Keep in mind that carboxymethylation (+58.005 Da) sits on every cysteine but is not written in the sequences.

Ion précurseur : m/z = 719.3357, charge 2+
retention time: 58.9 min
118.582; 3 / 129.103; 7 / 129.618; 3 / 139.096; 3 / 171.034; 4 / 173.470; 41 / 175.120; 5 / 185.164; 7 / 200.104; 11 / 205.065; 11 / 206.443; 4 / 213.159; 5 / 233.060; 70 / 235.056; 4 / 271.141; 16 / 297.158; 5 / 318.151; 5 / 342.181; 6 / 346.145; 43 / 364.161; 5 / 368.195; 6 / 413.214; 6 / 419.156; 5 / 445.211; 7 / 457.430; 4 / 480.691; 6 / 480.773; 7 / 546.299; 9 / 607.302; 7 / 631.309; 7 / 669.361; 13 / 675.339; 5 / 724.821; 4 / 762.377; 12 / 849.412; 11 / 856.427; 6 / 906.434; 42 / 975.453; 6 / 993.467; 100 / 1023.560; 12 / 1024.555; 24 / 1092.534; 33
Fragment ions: 175.12 (y1), 546.30 (y5), 675.34 (y6), 762.38 (y7), 849.41 (y8), 906.43 (y9), 993.47 (y10), 1092.53 (y11), 233.06 (b2), 346.15 (b3), 445.21 (b4), 975.45 (y10-H2O), 205.07 (a2), 318.15 (a3), 185.16 (int(LV-CO)), 200.10 (int(AQ)), 213.16 (int(LV))
Rank 1: CALVSGSSEAQTAR
Chance of being right: 0.99
Mods: only the fixed ones
Molecular formula: C56H96N18O24S
Monoisotopic mass: 1436.6566 Da
Precursor mass error: +0.2 ppm
Backbone bonds with an ion: 9 of 13

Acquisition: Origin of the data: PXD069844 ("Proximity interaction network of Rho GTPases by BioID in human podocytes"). Species: Homo sapiens. The sample: material: immortalized podocytes, streptavidin pulldown; treatment: BioID bait Rac1; genotype: nucleotide-free mutant. The protease here was trypsin. Recorded on Orbitrap Fusion.